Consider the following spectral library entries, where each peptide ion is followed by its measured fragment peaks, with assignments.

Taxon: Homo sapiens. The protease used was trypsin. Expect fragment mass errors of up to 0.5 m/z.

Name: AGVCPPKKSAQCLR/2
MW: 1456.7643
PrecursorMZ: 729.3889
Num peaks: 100
129.1 337 b_2
173.0 27
175.1 69 y_1
183.1 43
203.1 73
226.2 56
228.0 62 b_3
228.8 41
229.2 999
230.1 190
231.1 37
235.1 22
242.2 26
260.0 51
300.1 32
323.2 56
329.1 20
331.2 112 b_4
354.2 20
357.2 84
419.2 23
428.3 37 b_5
430.2 30
451.2 38
467.2 26
515.8 117 y_9^2+
516.3 45
536.3 20
536.7 24
547.2 24
550.7 34
554.2 38
555.7 25
564.4 968 y_10^2+
564.9 412
565.4 34
570.2 24
590.3 28 y_5
607.3 22
607.7 23
614.7 125
615.3 60
615.8 247 y_11^2+
616.4 160
629.4 23
651.8 38
654.3 27
656.7 21
663.4 65
663.9 31
664.3 37
665.3 31
665.8 33
666.3 69
677.3 132 y_6
678.3 32 y_6 13C
682.3 79
683.4 48
685.4 21
693.8 37
694.3 41
699.9 32
708.7 22
709.2 27
711.3 36
712.5 57
715.1 22
720.4 170 prec-18^2+
721.0 205
723.3 95
724.0 87
781.4 26 b_8
783.3 25
799.3 61
800.3 29
805.4 110 y_7
806.5 34 y_7 13C
900.4 38
910.5 38
911.5 46 a_10
912.4 28
933.5 34 y_8
934.5 23 y_8 13C
953.5 20
969.4 21
987.4 46
1030.6 186 y_9
1031.5 76 y_9 13C
1072.5 28
1082.5 71
1083.5 47
1100.5 182
1101.5 118
1102.4 40
1127.6 237 y_10
1128.6 139 y_10 13C
1228.6 244
1229.6 189
1230.6 139 y_11
1231.7 31 y_11 13C
How sure: confident, 99%